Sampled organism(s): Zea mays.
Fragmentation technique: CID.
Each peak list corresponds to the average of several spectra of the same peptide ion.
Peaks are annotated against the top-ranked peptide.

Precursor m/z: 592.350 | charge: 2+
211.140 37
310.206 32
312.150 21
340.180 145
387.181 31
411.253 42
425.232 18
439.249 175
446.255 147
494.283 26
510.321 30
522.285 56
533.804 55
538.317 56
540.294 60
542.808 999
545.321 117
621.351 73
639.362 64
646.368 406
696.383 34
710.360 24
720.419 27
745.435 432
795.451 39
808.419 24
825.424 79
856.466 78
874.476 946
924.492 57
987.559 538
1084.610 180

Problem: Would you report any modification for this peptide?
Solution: No, none.

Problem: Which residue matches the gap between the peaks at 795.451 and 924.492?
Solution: Spacing 129.041 -> glutamate (E), residue mass 129.043.

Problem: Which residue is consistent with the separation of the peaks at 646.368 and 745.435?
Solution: The gap is 99.067, which matches valine (V), residue mass 99.068.

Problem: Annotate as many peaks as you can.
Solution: 446.255 [y4] | 545.321 [y5 +V] | 646.368 [y6 +T] | 745.435 [y7 +V] | 874.476 [y8 +E] | 987.559 [y9 +I] | 494.283 [y9++] | 1084.610 [y10 +P] | 542.808 [y10++] | 310.206 [b3 +VPI] | 439.249 [b4 +E] | 538.317 [b5 +V] | 639.362 [b6 +T] | 795.451 [b8 +VG] | 924.492 [b9 +E] | 856.466 [y8-H2O] | 533.804 [y10-H2O++] | 621.351 [b6-H2O] | 720.419 [b7-H2O] | 411.253 [a4] | 510.321 [a5] | 211.140 [internal PI] | 340.180 [internal PIE] | 387.181 [internal TVGE] | 540.294 [internal PIEVT]

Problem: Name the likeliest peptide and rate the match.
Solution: VPIEVTVGELK
Certainty: firm

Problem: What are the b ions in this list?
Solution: b3, b4, b5, b6, b8 and b9.

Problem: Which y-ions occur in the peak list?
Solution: y4, y5, y6, y7, y8, y9 and y10.

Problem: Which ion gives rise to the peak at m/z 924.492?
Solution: m/z 924.492 corresponds to b9, i.e. the first 9 residues (VPIEVTVGE), charge 1+.

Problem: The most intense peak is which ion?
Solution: The peak at m/z 542.808 is y10++: the last 10 residues (PIEVTVGELK), charge 2+.